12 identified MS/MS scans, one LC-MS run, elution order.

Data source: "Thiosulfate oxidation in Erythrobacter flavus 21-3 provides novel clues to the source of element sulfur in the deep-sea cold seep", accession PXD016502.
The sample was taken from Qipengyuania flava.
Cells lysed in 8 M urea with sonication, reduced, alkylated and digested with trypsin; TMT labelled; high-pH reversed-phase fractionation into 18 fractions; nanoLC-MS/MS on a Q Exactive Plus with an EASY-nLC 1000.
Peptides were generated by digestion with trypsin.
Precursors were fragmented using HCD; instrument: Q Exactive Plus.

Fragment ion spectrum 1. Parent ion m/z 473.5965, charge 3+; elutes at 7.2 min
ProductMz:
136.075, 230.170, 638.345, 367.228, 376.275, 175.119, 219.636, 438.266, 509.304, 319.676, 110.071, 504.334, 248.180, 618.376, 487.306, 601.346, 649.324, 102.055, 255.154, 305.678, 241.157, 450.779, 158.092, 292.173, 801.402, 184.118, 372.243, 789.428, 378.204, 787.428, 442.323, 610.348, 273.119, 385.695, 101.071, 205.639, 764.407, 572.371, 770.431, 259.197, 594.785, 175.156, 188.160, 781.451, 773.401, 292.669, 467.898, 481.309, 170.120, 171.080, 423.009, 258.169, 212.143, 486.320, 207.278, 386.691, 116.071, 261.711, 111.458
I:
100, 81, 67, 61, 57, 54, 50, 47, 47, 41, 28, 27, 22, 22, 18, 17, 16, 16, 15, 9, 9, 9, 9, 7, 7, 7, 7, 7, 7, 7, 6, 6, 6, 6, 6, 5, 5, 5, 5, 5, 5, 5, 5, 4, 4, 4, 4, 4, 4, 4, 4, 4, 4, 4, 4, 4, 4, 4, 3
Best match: (tmt)-HAAEYNQK(tmt) (prob. 99%)
Share of listed intensity explained: 73%; Neutral mass: 1417.768 Da
Assigned peaks: 376.275 y1+ | 504.334 y2+ | 618.376 y3+ | 367.228 b1+ | 184.118 b1++ | 438.266 b2+ | 219.636 b2++ | 509.304 b3+ | 255.154 b3++ | 638.345 b4+ | 319.676 b4++ | 801.402 b5+ | 486.320 y2-H2O+ | 487.306 y2-NH3+ | 601.346 y3-NH3+ | 764.407 y4-NH3+ | 481.309 a3+ | 610.348 a4+ | 101.071 imm(Q) | 102.055 imm(E) | 110.071 imm(H) | 136.075 imm(Y) | 230.170 tag ion

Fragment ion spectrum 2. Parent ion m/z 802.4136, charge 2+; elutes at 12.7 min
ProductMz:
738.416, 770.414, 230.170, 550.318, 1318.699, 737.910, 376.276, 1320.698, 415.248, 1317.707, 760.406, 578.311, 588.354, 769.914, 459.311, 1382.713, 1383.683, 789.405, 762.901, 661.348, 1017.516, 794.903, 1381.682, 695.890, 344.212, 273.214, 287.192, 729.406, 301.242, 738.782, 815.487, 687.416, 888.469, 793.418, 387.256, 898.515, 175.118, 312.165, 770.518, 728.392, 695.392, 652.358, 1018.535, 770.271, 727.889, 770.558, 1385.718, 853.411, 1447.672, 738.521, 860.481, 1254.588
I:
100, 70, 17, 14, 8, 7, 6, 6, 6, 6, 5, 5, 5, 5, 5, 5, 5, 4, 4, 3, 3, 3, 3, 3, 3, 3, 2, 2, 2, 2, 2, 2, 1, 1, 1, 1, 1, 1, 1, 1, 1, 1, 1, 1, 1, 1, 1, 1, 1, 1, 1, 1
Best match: (tmt)-GGAYM(ox)QVEM(ox)K(tmt) (prob. 90%)
Share of listed intensity explained: 45%; Protein match: Elongation factor P (efp, A0A222EWC6); Neutral mass: 1602.813 Da
Assigned peaks: 376.276 y1+ | 652.358 y3+ | 287.192 b1+ | 344.212 b2+ | 415.248 b3+ | 578.311 b4+ | 853.411 b6+ | 459.311 y2-CH4SO+ | 588.354 y3-CH4SO+ | 815.487 y5-CH4SO+ | 661.348 b5-CH4SO+ | 789.405 b6-CH4SO+ | 1017.516 b8-CH4SO+ | 387.256 a3+ | 550.318 a4+ | 770.414 parent-CH4SO++ | 793.418 parent-H2O++ | 230.170 tag ion

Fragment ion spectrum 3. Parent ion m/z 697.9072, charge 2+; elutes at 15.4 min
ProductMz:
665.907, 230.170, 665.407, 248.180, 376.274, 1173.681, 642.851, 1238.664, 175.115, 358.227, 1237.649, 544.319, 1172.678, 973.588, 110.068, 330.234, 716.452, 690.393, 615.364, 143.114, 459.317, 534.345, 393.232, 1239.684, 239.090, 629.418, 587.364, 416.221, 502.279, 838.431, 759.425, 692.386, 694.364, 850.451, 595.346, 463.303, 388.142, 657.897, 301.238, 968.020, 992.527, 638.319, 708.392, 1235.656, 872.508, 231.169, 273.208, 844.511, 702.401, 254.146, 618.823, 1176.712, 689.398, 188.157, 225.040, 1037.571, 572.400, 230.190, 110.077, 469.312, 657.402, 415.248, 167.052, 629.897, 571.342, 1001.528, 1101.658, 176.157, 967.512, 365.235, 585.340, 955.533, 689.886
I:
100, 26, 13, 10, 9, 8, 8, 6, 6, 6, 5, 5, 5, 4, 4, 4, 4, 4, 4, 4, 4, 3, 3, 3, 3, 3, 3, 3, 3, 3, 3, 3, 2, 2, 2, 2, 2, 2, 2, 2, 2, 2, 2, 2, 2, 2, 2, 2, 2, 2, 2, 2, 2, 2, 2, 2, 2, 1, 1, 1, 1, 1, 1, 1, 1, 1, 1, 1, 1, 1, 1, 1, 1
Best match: (tmt)-QGSISGLM(ox)K(tmt) (prob. 90%)
Share of listed intensity explained: 52%; Protein match: Phenylalanine--tRNA ligase alpha subunit (pheS, A0A5P6N8I1); Neutral mass: 1393.800 Da
Assigned peaks: 376.274 y1+ | 1037.571 y8+ | 358.227 b1+ | 415.248 b2+ | 502.279 b3+ | 615.364 b4+ | 702.401 b5+ | 759.425 b6+ | 872.508 b7+ | 629.418 y4-CH4SO+ | 716.452 y5-CH4SO+ | 973.588 y8-CH4SO+ | 955.533 b8-CH4SO+ | 1001.528 b8-H2O+ | 330.234 a1+ | 844.511 a7+ | 665.907 parent-CH4SO++ | 689.398 parent-NH3++ | 230.170 tag ion

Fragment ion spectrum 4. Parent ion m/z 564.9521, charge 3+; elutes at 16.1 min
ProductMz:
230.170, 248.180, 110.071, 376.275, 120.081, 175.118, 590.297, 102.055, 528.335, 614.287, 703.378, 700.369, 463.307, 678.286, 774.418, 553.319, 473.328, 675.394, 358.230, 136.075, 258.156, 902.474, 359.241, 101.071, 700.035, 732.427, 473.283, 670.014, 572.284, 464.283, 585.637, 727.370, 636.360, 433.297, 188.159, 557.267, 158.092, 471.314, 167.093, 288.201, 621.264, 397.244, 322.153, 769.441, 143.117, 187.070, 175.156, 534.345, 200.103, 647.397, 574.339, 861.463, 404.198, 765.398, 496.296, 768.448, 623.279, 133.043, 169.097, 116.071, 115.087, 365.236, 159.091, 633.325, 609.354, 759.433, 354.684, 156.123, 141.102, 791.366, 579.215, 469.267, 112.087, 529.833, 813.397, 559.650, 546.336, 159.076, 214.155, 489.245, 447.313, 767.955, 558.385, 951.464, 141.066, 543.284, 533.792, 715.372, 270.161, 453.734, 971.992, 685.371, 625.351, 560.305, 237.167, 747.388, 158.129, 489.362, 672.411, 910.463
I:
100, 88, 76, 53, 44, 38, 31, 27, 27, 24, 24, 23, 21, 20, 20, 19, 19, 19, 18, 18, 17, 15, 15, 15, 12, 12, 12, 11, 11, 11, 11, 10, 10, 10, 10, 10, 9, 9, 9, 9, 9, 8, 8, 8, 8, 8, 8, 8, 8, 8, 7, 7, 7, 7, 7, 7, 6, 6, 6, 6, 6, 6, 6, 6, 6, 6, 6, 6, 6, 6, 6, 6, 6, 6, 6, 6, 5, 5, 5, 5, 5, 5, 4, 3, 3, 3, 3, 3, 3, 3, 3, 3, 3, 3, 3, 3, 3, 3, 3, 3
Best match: (tmt)-DGSTLAQLGPSDM(ox)R (prob. 99%)
Share of listed intensity explained: 30%; Protein match: 1-deoxy-D-xylulose 5-phosphate reductoisomerase (dxr, A0A3T1CI26); Neutral mass: 1691.834 Da
Assigned peaks: 175.118 y1+ | 322.153 y2+ | 621.264 y5+ | 678.286 y6+ | 791.366 y7+ | 489.245 b3+ | 590.297 b4+ | 703.378 b5+ | 774.418 b6+ | 902.474 b7+ | 158.092 y1-NH3+ | 258.156 y2-CH4SO+ | 557.267 y5-CH4SO+ | 614.287 y6-CH4SO+ | 727.370 y7-CH4SO+ | 572.284 b4-H2O+ | 685.371 b5-H2O+ | 101.071 imm(Q) | 112.087 imm(R-NH3) | 230.170 tag ion

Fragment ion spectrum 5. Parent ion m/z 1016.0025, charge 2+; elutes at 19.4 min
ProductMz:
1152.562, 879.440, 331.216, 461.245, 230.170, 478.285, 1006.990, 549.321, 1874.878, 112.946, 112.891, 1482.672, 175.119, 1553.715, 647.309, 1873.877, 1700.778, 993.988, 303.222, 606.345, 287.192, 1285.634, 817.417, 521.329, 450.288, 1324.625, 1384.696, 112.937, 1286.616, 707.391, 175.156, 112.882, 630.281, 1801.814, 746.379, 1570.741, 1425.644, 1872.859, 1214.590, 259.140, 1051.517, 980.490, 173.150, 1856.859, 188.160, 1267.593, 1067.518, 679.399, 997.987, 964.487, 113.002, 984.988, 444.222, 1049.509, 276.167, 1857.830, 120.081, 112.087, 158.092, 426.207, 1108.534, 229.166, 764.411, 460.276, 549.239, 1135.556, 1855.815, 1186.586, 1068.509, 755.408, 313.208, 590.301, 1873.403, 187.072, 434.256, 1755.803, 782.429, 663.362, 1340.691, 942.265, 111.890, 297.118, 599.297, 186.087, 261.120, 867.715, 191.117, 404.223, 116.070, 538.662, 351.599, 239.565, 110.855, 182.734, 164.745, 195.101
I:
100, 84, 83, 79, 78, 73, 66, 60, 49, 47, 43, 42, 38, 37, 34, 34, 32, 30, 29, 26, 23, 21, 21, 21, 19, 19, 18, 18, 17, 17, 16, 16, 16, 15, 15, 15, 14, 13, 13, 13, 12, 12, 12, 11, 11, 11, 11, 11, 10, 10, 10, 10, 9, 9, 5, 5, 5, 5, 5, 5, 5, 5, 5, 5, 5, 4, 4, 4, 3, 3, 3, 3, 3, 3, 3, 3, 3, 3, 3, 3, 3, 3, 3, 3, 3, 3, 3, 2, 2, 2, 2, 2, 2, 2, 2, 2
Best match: (tmt)-TFAGTGDTSFAVGEGQTR (prob. 99%)
Share of listed intensity explained: 72%; Neutral mass: 2029.990 Da
Assigned peaks: 175.119 y1+ | 276.167 y2+ | 404.223 y3+ | 461.245 y4+ | 647.309 y6+ | 746.379 y7+ | 817.417 y8+ | 964.487 y9+ | 1051.517 y10+ | 1152.562 y11+ | 1267.593 y12+ | 1324.625 y13+ | 1425.644 y14+ | 1482.672 y15+ | 1553.715 y16+ | 1700.778 y17+ | 331.216 b1+ | 478.285 b2+ | 549.321 b3+ | 606.345 b4+ | 707.391 b5+ | 764.411 b6+ | 879.440 b7+ | 980.490 b8+ | 1067.518 b9+ | 1214.590 b10+ | 1285.634 b11+ | 1384.696 b12+ | 1570.741 b14+ | 1856.859 b17+ | 158.092 y1-NH3+ | 259.140 y2-NH3+ | 444.222 y4-NH3+ | 630.281 y6-NH3+ | 460.276 b2-H2O+ | 1049.509 b9-H2O+ | 303.222 a1+ | 450.288 a2+ | 521.329 a3+ | 679.399 a5+ | 1186.586 a10+ | 1006.990 parent-H2O++ | 186.087 int. GQ | 187.072 int. GE | 112.087 imm(R-NH3) | 120.081 imm(F) | 230.170 tag ion

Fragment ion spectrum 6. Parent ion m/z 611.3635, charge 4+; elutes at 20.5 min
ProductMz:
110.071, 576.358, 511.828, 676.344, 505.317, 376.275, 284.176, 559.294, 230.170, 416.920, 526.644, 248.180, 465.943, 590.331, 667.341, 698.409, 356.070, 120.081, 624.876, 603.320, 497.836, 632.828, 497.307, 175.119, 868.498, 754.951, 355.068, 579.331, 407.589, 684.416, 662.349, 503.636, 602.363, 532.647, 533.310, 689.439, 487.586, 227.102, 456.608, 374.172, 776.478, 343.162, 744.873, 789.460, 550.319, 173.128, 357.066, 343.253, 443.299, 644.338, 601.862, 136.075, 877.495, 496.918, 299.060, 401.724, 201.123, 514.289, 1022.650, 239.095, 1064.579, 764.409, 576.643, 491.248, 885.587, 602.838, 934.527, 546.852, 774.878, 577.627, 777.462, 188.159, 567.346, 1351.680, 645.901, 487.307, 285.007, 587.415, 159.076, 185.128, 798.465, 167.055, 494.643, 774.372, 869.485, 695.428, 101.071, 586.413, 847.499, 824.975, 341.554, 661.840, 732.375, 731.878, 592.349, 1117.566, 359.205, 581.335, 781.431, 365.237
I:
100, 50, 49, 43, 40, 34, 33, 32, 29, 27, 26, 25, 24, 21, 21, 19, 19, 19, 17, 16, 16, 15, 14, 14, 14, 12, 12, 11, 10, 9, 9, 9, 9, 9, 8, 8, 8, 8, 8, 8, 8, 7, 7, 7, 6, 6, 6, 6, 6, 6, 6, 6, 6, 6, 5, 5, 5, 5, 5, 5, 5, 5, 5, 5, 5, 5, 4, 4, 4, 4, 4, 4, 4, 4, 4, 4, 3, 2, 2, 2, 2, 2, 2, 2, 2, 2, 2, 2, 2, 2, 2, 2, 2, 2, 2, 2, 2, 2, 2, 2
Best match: (tmt)-K(tmt)LGQHPEFLSASLAEK(tmt) (prob. 99%)
Share of listed intensity explained: 49%; Neutral mass: 2441.425 Da
Assigned peaks: 376.275 y1+ | 505.317 y2+ | 576.358 y3+ | 689.439 y4+ | 847.499 y6+ | 885.587 b4+ | 443.299 b4++ | 1022.650 b5+ | 511.828 b5++ | 341.554 b5+++ | 624.876 b7++ | 416.920 b7+++ | 698.409 b8++ | 465.943 b8+++ | 754.951 b9++ | 503.636 b9+++ | 798.465 b10++ | 532.647 b10+++ | 877.495 b12++ | 487.307 y2-H2O+ | 789.460 b10-H2O++ | 824.975 b11-H2O++ | 868.498 b12-H2O++ | 159.076 int. SA | 173.128 int. LS-CO | 185.128 int. LA | 201.123 int. LS | 227.102 int. PE | 374.172 int. PEF | 101.071 imm(Q) | 110.071 imm(H) | 120.081 imm(F) | 230.170 tag ion

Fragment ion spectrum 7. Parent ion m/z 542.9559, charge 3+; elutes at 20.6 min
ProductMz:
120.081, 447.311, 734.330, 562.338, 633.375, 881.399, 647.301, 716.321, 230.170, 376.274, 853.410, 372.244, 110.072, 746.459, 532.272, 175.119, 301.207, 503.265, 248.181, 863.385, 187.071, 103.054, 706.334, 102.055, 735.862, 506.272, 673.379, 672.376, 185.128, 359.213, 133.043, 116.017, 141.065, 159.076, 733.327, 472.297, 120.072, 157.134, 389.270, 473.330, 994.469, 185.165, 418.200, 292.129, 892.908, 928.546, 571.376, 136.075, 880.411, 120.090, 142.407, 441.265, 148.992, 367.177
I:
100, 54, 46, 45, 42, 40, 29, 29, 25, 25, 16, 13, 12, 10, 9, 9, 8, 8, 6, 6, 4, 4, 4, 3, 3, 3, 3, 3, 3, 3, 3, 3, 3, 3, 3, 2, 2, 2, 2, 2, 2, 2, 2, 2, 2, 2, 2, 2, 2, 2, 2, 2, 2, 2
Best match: (tmt)-AAC(cam)DSFLADAK(tmt) (prob. 99%)
Share of listed intensity explained: 84%; Neutral mass: 1625.846 Da
Assigned peaks: 376.274 y1+ | 447.311 y2+ | 562.338 y3+ | 633.375 y4+ | 746.459 y5+ | 301.207 b1+ | 372.244 b2+ | 532.272 b3+ | 647.301 b4+ | 734.330 b5+ | 881.399 b6+ | 716.321 b5-H2O+ | 863.385 b6-H2O+ | 706.334 a5+ | 853.410 a6+ | 157.134 int. LA-CO | 159.076 int. AD-CO | 185.128 int. LA | 187.071 int. AD | 120.081 imm(F) | 133.043 imm(C(cam)) | 230.170 tag ion

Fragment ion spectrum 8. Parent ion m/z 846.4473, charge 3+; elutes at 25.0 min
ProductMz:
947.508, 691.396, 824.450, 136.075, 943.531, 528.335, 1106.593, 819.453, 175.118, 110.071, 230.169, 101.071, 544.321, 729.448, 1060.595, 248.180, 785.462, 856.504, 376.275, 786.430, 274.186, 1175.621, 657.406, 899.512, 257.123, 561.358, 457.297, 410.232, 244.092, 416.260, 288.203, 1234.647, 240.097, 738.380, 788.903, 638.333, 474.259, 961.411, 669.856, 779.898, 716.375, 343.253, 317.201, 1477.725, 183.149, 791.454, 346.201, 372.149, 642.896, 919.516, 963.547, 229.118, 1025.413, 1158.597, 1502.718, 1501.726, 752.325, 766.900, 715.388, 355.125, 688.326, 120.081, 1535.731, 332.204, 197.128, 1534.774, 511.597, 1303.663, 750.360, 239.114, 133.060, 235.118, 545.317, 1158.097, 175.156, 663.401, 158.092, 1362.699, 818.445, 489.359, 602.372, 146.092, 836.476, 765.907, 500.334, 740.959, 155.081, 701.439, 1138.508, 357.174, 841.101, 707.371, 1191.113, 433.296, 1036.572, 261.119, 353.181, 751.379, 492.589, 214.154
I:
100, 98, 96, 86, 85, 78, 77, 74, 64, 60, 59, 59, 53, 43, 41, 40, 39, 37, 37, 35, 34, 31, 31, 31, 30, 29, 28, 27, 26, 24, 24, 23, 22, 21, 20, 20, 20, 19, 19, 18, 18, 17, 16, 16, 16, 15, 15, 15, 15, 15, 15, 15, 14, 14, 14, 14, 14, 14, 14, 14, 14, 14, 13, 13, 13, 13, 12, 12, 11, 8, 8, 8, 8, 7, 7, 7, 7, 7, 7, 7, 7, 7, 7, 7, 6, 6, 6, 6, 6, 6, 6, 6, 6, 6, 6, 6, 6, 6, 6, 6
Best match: (tmt)-INAYQQIDQQYSAQIQQIR (prob. 99%)
Share of listed intensity explained: 56%; Neutral mass: 2536.320 Da
Assigned peaks: 175.118 y1+ | 288.203 y2+ | 416.260 y3+ | 544.321 y4+ | 657.406 y5+ | 785.462 y6+ | 856.504 y7+ | 943.531 y8+ | 1106.593 y9+ | 1234.647 y10+ | 1362.699 y11+ | 1477.725 y12+ | 343.253 b1+ | 457.297 b2+ | 528.335 b3+ | 691.396 b4+ | 819.453 b5+ | 947.508 b6+ | 1060.595 b7+ | 1175.621 b8+ | 1303.663 b9+ | 158.092 y1-NH3+ | 1158.597 b8-NH3+ | 500.334 a3+ | 663.401 a4+ | 791.454 a5+ | 919.516 a6+ | 229.118 int. ID | 244.092 int. DQ | 257.123 int. QQ | 357.174 int. QID | 372.149 int. DQQ | 101.071 imm(Q) | 136.075 imm(Y) | 230.169 tag ion
Likely co-fragmented peptide: (tmt)-ALFPAPHPYDHTPIGSMADLDSASM(ox)EDVR (4+), giving 274.186 y2+ | 561.358 b3+ | 729.448 b5+ | 752.325 y6+ | 1025.413 y9+ | 1138.508 y10+

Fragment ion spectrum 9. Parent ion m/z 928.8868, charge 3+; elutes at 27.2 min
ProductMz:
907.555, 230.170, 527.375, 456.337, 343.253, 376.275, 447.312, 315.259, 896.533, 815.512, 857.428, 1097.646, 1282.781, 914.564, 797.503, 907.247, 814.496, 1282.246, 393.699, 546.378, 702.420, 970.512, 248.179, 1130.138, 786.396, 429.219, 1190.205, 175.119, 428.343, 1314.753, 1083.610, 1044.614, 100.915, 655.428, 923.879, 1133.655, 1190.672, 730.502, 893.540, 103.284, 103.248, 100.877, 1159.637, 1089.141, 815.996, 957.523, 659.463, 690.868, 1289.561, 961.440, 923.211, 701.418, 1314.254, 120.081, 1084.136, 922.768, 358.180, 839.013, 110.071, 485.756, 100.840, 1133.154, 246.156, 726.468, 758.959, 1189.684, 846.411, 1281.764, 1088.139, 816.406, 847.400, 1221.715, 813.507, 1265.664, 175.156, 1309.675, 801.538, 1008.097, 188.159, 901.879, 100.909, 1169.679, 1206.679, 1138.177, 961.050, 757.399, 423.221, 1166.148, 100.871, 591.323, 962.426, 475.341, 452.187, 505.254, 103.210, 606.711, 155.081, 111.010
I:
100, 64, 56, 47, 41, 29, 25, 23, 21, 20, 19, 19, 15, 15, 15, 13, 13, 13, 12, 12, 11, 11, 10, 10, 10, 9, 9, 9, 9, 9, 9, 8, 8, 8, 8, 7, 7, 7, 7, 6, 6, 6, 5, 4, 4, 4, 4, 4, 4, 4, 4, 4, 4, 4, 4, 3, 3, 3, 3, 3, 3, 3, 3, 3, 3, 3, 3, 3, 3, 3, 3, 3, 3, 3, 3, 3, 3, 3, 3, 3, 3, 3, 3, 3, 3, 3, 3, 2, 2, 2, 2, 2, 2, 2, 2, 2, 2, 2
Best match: (tmt)-ILAPM(ox)ADVVLK(tmt)DDQAALVAK(tmt) (prob. 99%)
Share of listed intensity explained: 51%; Neutral mass: 2783.639 Da
Assigned peaks: 376.275 y1+ | 447.312 y2+ | 546.378 y3+ | 659.463 y4+ | 730.502 y5+ | 801.538 y6+ | 1044.614 y8+ | 1159.637 y9+ | 758.959 y10++ | 914.564 y13++ | 1221.715 y19++ | 343.253 b1+ | 456.337 b2+ | 527.375 b3+ | 957.523 b7+ | 813.507 b11++ | 1169.679 b18++ | 315.259 a1+ | 428.343 a2+ | 907.555 parent-CH4SO+++ | 923.211 parent-NH3+++ | 429.219 int. LAPM(ox) | 230.170 tag ion

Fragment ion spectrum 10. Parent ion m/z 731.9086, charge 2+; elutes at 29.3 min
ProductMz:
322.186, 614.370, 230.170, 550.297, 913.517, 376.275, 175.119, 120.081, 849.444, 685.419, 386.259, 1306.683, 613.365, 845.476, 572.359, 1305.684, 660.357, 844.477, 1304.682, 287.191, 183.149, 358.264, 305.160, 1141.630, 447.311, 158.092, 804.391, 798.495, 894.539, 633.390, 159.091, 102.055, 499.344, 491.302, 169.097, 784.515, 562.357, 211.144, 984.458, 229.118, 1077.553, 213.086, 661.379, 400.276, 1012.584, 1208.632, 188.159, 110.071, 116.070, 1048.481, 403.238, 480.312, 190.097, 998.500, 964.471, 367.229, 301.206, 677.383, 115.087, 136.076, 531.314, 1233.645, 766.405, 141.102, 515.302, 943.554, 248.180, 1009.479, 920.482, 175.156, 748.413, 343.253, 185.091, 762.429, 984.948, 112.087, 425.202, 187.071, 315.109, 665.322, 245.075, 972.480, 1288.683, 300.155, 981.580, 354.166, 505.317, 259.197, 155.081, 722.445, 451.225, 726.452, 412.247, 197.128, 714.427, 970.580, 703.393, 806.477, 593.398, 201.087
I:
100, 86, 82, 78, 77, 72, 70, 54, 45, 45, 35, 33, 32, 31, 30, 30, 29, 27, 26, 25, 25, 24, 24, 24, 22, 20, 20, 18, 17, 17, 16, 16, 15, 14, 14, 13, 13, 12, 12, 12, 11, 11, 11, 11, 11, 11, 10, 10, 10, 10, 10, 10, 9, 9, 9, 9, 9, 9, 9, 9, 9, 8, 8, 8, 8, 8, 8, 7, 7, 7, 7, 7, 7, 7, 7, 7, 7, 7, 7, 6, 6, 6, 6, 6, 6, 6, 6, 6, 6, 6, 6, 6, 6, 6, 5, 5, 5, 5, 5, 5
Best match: (tmt)-GVLDAIDVEFR (prob. 99%)
Share of listed intensity explained: 49%; Protein match: Pyridine nucleotide-disulfide oxidoreductase (EKJ_26060, A0A3T1CL81); Neutral mass: 1461.803 Da
Assigned peaks: 175.119 y1+ | 322.186 y2+ | 451.225 y3+ | 550.297 y4+ | 665.322 y5+ | 849.444 y7+ | 964.471 y8+ | 1077.553 y9+ | 287.191 b1+ | 386.259 b2+ | 499.344 b3+ | 614.370 b4+ | 798.495 b6+ | 913.517 b7+ | 1012.584 b8+ | 1141.630 b9+ | 1288.683 b10+ | 158.092 y1-NH3+ | 305.160 y2-NH3+ | 259.197 a1+ | 358.264 a2+ | 187.071 int. DA | 229.118 int. LD | 300.155 int. LDA | 102.055 imm(E) | 112.087 imm(R-NH3) | 120.081 imm(F) | 230.170 tag ion

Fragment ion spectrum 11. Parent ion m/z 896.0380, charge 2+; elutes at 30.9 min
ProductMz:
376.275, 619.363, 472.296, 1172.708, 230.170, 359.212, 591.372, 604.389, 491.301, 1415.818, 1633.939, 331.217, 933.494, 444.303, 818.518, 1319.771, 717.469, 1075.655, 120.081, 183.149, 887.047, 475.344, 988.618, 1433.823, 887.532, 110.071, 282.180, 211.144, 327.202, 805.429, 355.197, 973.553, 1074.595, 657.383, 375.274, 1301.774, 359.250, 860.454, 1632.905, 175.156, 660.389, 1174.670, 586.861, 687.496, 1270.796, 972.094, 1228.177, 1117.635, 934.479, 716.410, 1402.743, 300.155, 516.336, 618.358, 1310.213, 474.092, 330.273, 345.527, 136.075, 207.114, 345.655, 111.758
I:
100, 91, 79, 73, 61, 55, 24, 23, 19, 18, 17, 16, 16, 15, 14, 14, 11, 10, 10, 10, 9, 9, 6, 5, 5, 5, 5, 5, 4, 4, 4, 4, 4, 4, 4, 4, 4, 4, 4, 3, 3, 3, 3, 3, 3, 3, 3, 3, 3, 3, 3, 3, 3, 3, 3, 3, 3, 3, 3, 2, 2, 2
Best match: (tmt)-ELFPSGLTLLDK(tmt) (prob. 99%)
Share of listed intensity explained: 79%; Neutral mass: 1790.061 Da
Assigned peaks: 376.275 y1+ | 491.301 y2+ | 604.389 y3+ | 717.469 y4+ | 818.518 y5+ | 988.618 y7+ | 1075.655 y8+ | 1172.708 y9+ | 586.861 y9++ | 1319.771 y10+ | 660.389 y10++ | 359.212 b1+ | 472.296 b2+ | 619.363 b3+ | 716.410 b4+ | 973.553 b7+ | 1074.595 b8+ | 359.250 y1-NH3+ | 1301.774 y10-H2O+ | 331.217 a1+ | 444.303 a2+ | 591.372 a3+ | 887.532 parent-NH3++ | 355.197 int. PSGL | 120.081 imm(F) | 230.170 tag ion

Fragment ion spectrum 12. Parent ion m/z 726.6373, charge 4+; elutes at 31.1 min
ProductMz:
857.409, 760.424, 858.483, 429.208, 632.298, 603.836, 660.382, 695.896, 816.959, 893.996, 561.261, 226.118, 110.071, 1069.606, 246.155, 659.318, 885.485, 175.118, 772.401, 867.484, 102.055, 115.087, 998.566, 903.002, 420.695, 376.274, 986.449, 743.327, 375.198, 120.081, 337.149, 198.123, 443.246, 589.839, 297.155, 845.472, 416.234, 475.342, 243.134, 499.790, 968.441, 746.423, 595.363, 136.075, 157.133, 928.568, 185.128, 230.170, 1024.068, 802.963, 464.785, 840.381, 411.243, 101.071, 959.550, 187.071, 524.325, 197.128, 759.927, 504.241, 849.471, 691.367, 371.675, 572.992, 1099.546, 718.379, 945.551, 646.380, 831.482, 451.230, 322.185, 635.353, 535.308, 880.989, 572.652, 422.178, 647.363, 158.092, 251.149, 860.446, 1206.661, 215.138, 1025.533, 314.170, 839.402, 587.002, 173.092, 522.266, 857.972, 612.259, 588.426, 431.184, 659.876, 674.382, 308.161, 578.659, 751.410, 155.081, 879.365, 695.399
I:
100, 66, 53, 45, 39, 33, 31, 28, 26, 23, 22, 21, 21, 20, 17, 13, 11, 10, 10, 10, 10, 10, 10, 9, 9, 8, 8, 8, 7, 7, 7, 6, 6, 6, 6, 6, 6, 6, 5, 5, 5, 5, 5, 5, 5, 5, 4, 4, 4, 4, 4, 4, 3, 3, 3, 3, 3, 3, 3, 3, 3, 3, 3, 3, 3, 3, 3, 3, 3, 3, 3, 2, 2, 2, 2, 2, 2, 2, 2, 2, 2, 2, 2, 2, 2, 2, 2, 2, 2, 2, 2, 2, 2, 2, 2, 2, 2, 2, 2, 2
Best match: (tmt)-ADQDLLLAHLAELTALEPQAGEEAR (prob. 99%)
Share of listed intensity explained: 83%; Neutral mass: 2902.520 Da
Assigned peaks: 175.118 y1+ | 246.155 y2+ | 375.198 y3+ | 504.241 y4+ | 561.261 y5+ | 632.298 y6+ | 857.409 y8+ | 429.208 y8++ | 986.449 y9+ | 416.234 b2+ | 659.318 b4+ | 772.401 b5+ | 885.485 b6+ | 998.566 b7+ | 1069.606 b8+ | 1206.661 b9+ | 603.836 b9++ | 660.382 b10++ | 695.896 b11++ | 760.424 b12++ | 816.959 b13++ | 867.484 b14++ | 903.002 b15++ | 959.550 b16++ | 1024.068 b17++ | 158.092 y1-NH3+ | 743.327 y7-NH3+ | 371.675 y7-H2O++ | 839.402 y8-H2O+ | 840.381 y8-NH3+ | 420.695 y8-NH3++ | 968.441 y9-H2O+ | 751.410 b12-H2O++ | 858.483 b14-H2O++ | 893.996 b15-H2O++ | 155.081 int. TA-H2O | 157.133 int. LA-CO | 173.092 int. TA | 185.128 int. LA | 187.071 int. GE | 197.128 int. LT-H2O | 198.123 int. PQ-CO | 215.138 int. LT | 226.118 int. PQ | 243.134 int. EL | 251.149 int. HL | 297.155 int. PQA | 314.170 int. LAE | 322.185 int. LAH | 451.230 int. HLAE | 612.259 int. PQAGEE | 101.071 imm(Q) | 102.055 imm(E) | 110.071 imm(H) | 230.170 tag ion